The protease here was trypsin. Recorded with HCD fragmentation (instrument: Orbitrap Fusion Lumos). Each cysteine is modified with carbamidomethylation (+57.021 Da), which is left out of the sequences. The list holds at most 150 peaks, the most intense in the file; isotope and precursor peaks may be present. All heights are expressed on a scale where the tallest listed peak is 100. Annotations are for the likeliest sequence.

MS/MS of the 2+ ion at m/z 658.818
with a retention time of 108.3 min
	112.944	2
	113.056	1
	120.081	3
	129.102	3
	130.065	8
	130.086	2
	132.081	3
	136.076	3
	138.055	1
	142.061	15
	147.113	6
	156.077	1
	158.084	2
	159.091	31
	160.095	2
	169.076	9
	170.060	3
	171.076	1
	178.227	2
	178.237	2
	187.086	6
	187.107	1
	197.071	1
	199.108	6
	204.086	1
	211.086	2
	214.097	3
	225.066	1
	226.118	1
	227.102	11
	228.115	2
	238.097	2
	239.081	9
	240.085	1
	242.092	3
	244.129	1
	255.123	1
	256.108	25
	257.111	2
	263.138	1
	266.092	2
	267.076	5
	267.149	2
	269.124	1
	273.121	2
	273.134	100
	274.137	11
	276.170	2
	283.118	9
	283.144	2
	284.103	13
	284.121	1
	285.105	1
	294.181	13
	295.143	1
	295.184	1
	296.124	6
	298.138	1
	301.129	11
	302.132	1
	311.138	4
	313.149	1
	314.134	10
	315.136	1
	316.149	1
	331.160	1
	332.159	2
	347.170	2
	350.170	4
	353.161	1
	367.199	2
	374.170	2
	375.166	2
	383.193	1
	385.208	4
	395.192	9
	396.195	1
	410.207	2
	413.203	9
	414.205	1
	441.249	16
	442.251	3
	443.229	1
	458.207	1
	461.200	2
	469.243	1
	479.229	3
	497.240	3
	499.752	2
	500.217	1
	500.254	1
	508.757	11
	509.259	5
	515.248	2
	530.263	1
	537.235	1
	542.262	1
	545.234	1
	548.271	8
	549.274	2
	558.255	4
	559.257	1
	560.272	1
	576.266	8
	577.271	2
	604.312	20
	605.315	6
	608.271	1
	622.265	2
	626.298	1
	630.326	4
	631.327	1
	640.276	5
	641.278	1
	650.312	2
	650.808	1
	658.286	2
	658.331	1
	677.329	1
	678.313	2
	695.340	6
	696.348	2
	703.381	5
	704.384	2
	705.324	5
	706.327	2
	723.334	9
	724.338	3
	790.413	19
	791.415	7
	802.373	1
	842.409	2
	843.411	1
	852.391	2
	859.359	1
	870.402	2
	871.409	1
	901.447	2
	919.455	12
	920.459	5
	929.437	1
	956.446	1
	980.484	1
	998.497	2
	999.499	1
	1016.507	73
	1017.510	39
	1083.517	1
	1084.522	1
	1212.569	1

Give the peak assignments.
120.081: imm(F)
129.102: y1-H2O
130.086: y1-NH3
136.076: imm(Y)
147.113: y1
159.091: imm(W)
160.095: imm(W) isotope
187.107: internal SV
199.108: internal PE-CO
227.102: internal PE
263.138: internal VY
267.149: internal FF-CO
273.134: a2
274.137: a2 isotope
276.170: y2-H2O
283.118: b2-H2O
283.144: internal YF-CO
284.103: b2-NH3
284.121: b2-H2O isotope
285.105: b2-NH3 isotope
294.181: y2
295.143: internal FF
295.184: y2 isotope
296.124: internal PES-H2O
298.138: internal ESV-H2O
301.129: b2
302.132: b2 isotope
311.138: internal YF
314.134: internal PES
315.136: internal PES isotope
316.149: internal ESV
332.159: internal SVY-H2O
350.170: internal SVY
410.207: internal VYF
413.203: internal PESV
414.205: internal PESV isotope
441.249: y3
442.251: y3 isotope
458.207: internal YFF
497.240: internal SVYF
499.752: y8-H2O++
500.217: internal WPES
500.254: y8-H2O++ isotope
508.757: y8++
509.259: y8++ isotope
576.266: internal PESVY
577.271: internal PESVY isotope
604.312: y4
605.315: y4 isotope
703.381: y5
704.384: y5 isotope
723.334: internal PESVYF
724.338: internal PESVYF isotope
790.413: y6
791.415: y6 isotope
859.359: b7-NH3
901.447: y7-H2O
919.455: y7
920.459: y7 isotope
998.497: y8-H2O
999.499: y8-H2O isotope
1016.507: y8
1017.510: y8 isotope

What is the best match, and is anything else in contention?
NWPESVYFFK
Reliability: near certain
Could also be: -

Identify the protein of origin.
Proteoglycan 4 (PRG4, Q92954), residues 1254 to 1263.

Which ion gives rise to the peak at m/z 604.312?
That's y4 at m/z 604.312, in other words the last 4 residues (YFFK), charge 1+.

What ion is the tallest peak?
It is a2 at m/z 273.134: the first 2 residues (NW), charge 1+, minus CO.